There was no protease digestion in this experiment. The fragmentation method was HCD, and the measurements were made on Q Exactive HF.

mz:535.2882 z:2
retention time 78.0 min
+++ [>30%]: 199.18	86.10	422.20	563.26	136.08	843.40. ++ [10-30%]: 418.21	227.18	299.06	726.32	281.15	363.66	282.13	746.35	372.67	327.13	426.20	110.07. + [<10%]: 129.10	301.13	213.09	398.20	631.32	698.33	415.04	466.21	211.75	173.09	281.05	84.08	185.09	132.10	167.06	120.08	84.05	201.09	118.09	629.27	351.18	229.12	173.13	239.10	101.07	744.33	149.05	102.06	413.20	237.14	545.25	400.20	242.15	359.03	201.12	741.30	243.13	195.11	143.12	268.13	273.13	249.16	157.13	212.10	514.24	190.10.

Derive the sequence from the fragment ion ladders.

The precursor has m/z 535.2882 and charge 2+, which gives a neutral mass of 1068.562 Da.

The y-ion series, read from the C-terminus, with a start of 19.018 (water plus a proton):
y1 118.09: +99.07 = V
y2 281.15: +163.06 = Y
y3 418.21: +137.06 = H
y5 631.32: +213.11 = tentatively G + R, or N + V, order unknown
y6 746.35: +115.03 = D
y7 843.40: +97.05 = P
How far from the last y ion to MH+? 226.17 = a gap consistent with L/I + L/I

What the steps support is (226.17 Da)PD(213.11 Da)HYV; they leave the rest open.

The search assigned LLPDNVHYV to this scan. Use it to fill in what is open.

The gap of 226.17 is LL, calculated 226.168.
The gap of 213.11 is NV, calculated 213.111.
Calculated mass 1068.560 Da; observed 1068.562 Da.

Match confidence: 99%
Fragment assignments:
ion	m/z
y1	118.09
y2	281.15
y3	418.21
y5	631.32
y6	746.35
y7	843.40
y7^2	422.20
b2	227.18
y3-H2O	400.20
y7-H2O^2	413.20
a2	199.18
int(PD-CO)	185.09
int(PD)	213.09
int(VH)	237.14
int(HY-CO)	273.13
int(HY)	301.13
int(PDN)	327.13
int(NVH)	351.18
int(PDNV)	426.20
int(DNVH)	466.21
int(NVHY)	514.24
int(PDNVH)	563.26
int(PDNVHY)	726.32
L/I immonium	86.10
H immonium	110.07
Y immonium	136.08